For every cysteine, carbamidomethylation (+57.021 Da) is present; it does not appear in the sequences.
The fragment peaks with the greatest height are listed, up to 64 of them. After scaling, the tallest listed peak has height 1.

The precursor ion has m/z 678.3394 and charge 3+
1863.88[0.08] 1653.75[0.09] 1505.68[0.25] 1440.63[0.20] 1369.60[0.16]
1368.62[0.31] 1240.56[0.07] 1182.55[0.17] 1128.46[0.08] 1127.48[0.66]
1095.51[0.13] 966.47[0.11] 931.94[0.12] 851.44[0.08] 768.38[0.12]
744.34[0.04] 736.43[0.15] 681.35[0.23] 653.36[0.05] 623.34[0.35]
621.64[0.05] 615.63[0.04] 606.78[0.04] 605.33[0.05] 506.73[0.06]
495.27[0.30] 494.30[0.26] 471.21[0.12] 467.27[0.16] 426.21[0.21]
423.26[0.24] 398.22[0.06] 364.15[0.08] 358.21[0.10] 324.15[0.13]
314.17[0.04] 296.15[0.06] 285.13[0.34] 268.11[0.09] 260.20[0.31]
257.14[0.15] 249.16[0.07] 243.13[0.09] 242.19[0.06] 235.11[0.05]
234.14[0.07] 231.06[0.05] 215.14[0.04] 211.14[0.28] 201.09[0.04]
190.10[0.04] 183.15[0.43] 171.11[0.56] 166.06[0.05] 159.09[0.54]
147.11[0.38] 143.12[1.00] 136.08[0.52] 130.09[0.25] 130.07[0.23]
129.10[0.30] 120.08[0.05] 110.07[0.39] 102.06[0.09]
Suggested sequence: VAPLFHWSEDDLEAYLK 0.99
Modified residues: none; Monoisotopic mass: 2031.9942 Da; Bonds covered: 13 of 16; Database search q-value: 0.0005; Measured neutral mass: 2031.996 Da; Order not shown by the fragments: V1-A2, P3-F5
Fragment annotation:
102.06  imm. E
110.07  imm. H
120.08  imm. F
129.10  y1-H2O
130.09  y1-NH3
136.08  imm. Y
143.12  a2
147.11  y1
159.09  imm. W
171.11  b2
183.15  internal-PL-CO
201.09  internal-EA
211.14  internal-PL
215.14  internal-LE-CO
231.06  internal-DD
235.11  internal-AY
242.19  y2-H2O
243.13  internal-LE
257.14  internal-FH-CO
260.20  y2
285.13  internal-FH
296.15  internal-HW-CO
314.17  internal-LEA
324.15  internal-HW
358.21  internal-PLF
364.15  internal-EAY
398.22  internal-LFH
423.26  y3
471.21  internal-FHW
494.30  y4
495.27  internal-PLFH
605.33  y5-H2O
621.64  y15³⁺
623.34  y5
681.35  internal-PLFHW
736.43  y6
744.34  y12-H2O²⁺
768.38  internal-PLFHWS
851.44  b7
931.94  y15²⁺
966.47  y8
1095.51  y9
1182.55  b10
1368.62  y11
1505.68  y12

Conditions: Proteolysis: trypsin. The measurements were made on Q Exactive. Fragments with a clear isotope pattern were recalculated as singly charged ions.